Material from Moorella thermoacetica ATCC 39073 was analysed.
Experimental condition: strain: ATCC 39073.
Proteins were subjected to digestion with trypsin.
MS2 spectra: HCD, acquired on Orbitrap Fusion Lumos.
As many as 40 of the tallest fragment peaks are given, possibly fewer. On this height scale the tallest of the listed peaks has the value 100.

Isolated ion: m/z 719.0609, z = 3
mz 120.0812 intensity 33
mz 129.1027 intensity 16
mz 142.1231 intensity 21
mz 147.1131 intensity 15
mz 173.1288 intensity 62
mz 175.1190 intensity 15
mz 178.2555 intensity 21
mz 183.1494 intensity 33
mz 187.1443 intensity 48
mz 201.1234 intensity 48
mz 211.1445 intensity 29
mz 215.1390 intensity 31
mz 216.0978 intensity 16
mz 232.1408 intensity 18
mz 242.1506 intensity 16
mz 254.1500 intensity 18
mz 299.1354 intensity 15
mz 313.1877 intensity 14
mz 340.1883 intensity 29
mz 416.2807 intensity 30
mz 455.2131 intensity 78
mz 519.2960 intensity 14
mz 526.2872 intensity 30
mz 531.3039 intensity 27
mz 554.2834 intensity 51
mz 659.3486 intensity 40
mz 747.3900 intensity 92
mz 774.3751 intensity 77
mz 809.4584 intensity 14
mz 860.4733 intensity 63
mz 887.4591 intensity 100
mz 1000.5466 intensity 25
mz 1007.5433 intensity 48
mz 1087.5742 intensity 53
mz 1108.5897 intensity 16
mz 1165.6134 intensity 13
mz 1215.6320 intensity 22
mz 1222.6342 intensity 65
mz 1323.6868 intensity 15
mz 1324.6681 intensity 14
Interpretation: SLATAAGLAALQSILDQDLAGR (strong, 90%)
Molecular formula: C92H159N27O32 | Calculated monoisotopic mass: 2154.1644 Da | Precursor mass error: -1.7 ppm | Bonds covered: 9 of 21 | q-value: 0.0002 | Termini: one end was not made by the enzyme
Ion assignments: 887.4591 [y8], 774.3751 [y7], 173.1288 [a2], 1087.5742 [y10], 201.1234 [b2], 659.3486 [y6], 1000.5466 [y9], 1215.6320 [y11], 232.1408 [y2], 254.1500 [b3-H2O], 242.1506 [internal AGL], 175.1190 [y1], 809.4584 [b10-H2O], 313.1877 [internal ALQ]